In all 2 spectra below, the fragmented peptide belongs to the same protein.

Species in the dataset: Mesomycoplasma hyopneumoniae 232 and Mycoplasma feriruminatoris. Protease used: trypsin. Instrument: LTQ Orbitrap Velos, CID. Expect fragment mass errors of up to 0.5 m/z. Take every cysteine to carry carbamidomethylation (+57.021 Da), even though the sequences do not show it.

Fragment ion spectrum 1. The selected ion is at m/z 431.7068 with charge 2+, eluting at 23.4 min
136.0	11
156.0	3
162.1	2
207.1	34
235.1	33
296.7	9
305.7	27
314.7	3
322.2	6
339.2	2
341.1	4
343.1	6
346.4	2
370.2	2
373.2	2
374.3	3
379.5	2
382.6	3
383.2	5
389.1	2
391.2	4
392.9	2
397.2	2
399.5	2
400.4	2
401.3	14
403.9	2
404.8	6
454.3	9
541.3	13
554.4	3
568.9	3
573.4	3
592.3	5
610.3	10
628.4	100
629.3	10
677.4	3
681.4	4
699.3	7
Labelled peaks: y6 628.4 | a2 207.1 | b2 235.1 | y6-H2O²⁺ 305.7 | y5 541.3 | y6-H2O 610.3 | y6 isotope 629.3 | y4 454.3 | y7 699.3 | b3 322.2 | y3 383.2 | y7-H2O 681.4 | b4-H2O 391.2 | y1 156.0 | y6²⁺ 314.7
Interpretation: YASSANLH, very high, 99%

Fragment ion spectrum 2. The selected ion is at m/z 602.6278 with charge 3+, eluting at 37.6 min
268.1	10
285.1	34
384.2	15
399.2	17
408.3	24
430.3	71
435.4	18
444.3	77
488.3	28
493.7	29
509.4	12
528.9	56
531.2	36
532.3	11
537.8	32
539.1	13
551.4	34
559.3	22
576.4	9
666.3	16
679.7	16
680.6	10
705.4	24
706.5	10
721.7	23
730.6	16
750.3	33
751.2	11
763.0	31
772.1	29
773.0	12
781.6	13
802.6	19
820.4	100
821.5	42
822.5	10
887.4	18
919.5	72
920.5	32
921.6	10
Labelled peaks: y7 820.4 | b7²⁺ 444.3 | y8 919.5 | y4-H2O 430.3 | y9²⁺ 528.9 | y7 isotope 821.5 | b9²⁺ 551.4 | b6 750.3 | y8 isotope 920.5 | b8²⁺ 493.7 | b13-H2O²⁺ 772.1 | b4 488.3 | y6 705.4 | y5-NH3 559.3 | y13²⁺ 802.6 | b7 887.4 | b7-H2O²⁺ 435.4 | b12²⁺ 730.6 | b11²⁺ 679.7 | b6 isotope 751.2 | y6 isotope 706.5 | y5 576.4
Interpretation: TTERDFHVDEQTTVK, very high, 99%

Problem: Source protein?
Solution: Alpha-1-antiproteinase (SERPINA1, P34955, Bos taurus).

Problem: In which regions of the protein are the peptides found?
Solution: TTERDFHVDEQTTVK (225-239), YASSANLH (302-309).

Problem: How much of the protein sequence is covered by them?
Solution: 23 of the 416 residues, or 6%.